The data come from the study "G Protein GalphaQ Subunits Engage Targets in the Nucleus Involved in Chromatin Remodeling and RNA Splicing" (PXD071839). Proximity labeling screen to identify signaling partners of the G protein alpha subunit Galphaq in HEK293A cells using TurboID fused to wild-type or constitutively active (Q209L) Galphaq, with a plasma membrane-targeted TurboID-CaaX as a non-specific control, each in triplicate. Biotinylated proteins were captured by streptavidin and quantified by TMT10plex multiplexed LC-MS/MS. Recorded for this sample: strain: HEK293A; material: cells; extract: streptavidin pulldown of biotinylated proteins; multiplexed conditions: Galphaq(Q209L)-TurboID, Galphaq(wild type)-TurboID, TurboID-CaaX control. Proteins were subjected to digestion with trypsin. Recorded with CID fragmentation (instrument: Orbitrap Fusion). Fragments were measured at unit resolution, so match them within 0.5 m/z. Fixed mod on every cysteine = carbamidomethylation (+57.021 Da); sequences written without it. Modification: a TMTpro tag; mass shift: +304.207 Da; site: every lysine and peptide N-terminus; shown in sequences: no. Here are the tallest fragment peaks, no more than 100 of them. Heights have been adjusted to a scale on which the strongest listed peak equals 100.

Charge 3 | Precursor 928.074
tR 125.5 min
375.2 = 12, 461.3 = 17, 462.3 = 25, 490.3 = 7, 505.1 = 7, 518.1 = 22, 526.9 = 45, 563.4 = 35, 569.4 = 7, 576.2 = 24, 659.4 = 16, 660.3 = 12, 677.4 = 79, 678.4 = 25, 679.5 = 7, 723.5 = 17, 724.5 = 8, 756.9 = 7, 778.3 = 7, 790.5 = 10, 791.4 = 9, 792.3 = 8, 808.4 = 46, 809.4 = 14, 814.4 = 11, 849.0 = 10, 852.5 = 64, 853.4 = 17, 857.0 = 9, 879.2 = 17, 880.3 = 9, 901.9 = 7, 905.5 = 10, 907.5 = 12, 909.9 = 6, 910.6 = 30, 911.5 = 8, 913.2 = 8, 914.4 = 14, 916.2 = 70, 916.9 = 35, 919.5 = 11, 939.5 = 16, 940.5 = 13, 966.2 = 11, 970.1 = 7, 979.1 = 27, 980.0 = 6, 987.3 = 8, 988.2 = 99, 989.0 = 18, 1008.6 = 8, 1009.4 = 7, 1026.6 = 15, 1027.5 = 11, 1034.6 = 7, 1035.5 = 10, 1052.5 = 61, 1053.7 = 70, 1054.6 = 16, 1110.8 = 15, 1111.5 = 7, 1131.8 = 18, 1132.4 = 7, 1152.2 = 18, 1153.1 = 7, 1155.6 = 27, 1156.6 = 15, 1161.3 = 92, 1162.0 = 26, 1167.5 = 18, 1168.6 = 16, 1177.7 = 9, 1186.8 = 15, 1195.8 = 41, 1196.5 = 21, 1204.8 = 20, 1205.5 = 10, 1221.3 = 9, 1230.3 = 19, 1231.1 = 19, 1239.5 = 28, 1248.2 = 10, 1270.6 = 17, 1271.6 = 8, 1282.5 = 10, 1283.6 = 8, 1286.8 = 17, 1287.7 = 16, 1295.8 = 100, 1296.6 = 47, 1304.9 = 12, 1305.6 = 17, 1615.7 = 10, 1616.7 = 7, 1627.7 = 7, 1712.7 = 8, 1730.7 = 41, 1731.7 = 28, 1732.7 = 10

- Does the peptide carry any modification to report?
  No modification to report.

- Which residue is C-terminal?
  Residue: arginine (R).

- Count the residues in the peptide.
  Its length is 22 residues.

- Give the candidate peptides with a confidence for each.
  GVDFESSEDDDDDPFMNTSSLR
Reliability: 99%

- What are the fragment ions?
  375.2 y3, 462.3 y4, 563.4 y5, 677.4 y6, 808.4 y7, 1052.5 y9, 526.9 y9^2+, 1167.5 y10, 1282.5 y11, 756.9 y13^2+, 1627.7 y14, 814.4 y14^2+, 879.2 y15^2+, 966.2 y17^2+, 461.3 b2, 723.5 b4, 852.5 b5, 939.5 b6, 1026.6 b7, 1155.6 b8, 1270.6 b9, 1615.7 b12, 1730.7 b13, 914.4 b14^2+, 988.2 b15^2+, 1053.7 b16^2+, 1110.8 b17^2+, 1204.8 b19^2+, 1248.2 b20^2+, 1304.9 b21^2+, 659.4 y6-18, 1034.6 y9-18, 1035.5 y9-17, 1712.7 b13-18, 857.0 b13-18^2+, 905.5 b14-18^2+, 979.1 b15-18^2+, 1152.2 b18-18^2+, 1195.8 b19-18^2+, 1295.8 b21-18^2+, 1161.3 b18^2+ or y20^2+, 678.4 y6 13C, 724.5 b4 13C, 809.4 y7 13C, 853.4 b5 13C, 1027.5 b7 13C, 1156.6 b8 13C, 1168.6 y10 13C, 1271.6 b9 13C, 1283.6 y11 13C, 1616.7 b12 13C, 1731.7 b13 13C